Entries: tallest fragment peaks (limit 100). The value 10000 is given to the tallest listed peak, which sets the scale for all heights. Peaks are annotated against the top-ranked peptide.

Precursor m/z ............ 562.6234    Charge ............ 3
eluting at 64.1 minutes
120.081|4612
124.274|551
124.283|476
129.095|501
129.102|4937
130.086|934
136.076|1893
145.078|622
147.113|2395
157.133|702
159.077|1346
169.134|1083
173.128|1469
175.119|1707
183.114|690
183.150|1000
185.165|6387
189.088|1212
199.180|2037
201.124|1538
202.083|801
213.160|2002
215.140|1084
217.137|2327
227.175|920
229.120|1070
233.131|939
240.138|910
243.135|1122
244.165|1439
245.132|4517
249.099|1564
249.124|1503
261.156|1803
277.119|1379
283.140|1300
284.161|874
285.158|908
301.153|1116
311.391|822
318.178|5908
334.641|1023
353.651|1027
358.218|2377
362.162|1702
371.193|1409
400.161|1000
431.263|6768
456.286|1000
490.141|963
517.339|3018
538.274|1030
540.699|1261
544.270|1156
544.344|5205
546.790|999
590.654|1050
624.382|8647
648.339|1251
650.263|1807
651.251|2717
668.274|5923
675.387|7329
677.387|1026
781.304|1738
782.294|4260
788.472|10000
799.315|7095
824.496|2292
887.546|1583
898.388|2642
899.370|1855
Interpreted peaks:
147.11,y1
261.16,y2
318.18,y3
431.26,y4
544.34,y5
675.39,y6
788.47,y7
887.55,y8
668.27,b6
334.64,b6++
799.32,b7
400.16,b7++
898.39,b8
129.10,y1-H2O
130.09,y1-NH3
301.15,y3-NH3
249.10,b2-NH3
650.26,b6-H2O
651.25,b6-NH3
781.30,b7-H2O
782.29,b7-NH3
185.17,int(VI-CO)
199.18,int(LI-CO)
202.08,int(SN)
213.16,int(VI)
217.14,int(IM-CO)
227.18,int(LI)
245.13,int(IM)
285.16,int(IGN)
358.22,int(IML)
Plausible peptides:
#1 QHSNSNMVIMLIGNK (prob. 0.99)
Modifications: none; Molecular formula: C70H120N22O22S2; Backbone bonds with an ion: 9 of 14; Precursor neutral mass: 1684.848 Da

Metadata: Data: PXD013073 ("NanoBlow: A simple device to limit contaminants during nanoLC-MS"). The sample was obtained from Mus musculus. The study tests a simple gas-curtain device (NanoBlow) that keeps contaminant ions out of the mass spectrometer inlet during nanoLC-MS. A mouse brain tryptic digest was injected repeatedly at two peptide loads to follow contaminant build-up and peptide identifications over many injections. Protease for the digest: trypsin. Recorded with HCD fragmentation (instrument: Q Exactive).